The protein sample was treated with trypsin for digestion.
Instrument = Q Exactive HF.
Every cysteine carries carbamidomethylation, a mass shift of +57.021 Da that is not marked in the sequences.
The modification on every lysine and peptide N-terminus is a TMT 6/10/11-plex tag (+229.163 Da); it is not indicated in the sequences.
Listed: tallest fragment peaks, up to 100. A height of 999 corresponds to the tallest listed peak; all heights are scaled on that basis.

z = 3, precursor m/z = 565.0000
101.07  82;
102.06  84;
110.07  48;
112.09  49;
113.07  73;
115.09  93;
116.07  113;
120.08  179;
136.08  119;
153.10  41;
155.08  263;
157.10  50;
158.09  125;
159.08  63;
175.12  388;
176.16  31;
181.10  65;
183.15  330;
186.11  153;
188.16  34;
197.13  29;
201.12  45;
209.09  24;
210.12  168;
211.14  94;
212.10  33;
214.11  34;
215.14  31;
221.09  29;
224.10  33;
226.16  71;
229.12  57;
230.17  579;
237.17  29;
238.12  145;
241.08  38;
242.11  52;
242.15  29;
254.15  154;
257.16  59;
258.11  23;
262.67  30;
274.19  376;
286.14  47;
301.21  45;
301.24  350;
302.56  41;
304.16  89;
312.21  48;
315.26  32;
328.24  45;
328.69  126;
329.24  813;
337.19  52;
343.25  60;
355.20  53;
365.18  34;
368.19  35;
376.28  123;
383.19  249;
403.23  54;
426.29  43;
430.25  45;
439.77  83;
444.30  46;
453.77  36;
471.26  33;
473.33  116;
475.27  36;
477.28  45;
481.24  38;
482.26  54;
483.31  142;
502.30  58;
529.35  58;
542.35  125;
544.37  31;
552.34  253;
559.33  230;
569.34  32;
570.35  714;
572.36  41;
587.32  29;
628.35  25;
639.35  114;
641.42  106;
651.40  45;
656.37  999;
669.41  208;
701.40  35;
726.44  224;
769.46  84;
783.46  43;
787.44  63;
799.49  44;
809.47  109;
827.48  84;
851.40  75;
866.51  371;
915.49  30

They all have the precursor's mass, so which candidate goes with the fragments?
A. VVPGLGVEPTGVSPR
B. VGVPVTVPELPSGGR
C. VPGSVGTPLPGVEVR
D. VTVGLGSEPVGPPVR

The peptide is VPGSVGTPLPGVEVR (C). How many b and y ions does each candidate match? 3 for A, 2 for B, 16 for C and 4 for D.

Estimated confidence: 99%
Fragment annotation:
102.06,E immonium
112.09,R-NH3 immonium
155.08,PG internal
157.10,VG internal
158.09,y1-NH3+
159.08,GT internal
175.12,y1+
183.15,PL-CO internal
201.12,VE-CO internal
211.14,PL internal
224.10,PGS-H2O internal
229.12,VE internal
230.17,tag ion
242.11,PGS internal
254.15,PGV internal
257.16,y2-NH3+
274.19,y2+
286.14,GVE internal
301.24,a1+
328.69,y6++
329.24,b1+
355.20,VGTP internal
383.19,PGVE internal
403.23,y3+
426.29,b2+
482.26,PGVEV internal
483.31,b3+
502.30,y4+
542.35,a4+
552.34,b4-H2O+
559.33,y5+
570.35,b4+
639.35,y6-NH3+
641.42,a5+
651.40,b5-H2O+
656.37,y6+
669.41,b5+
726.44,b6+
769.46,y7+
799.49,a7+
809.47,b7-H2O+
827.48,b7+
866.51,y8+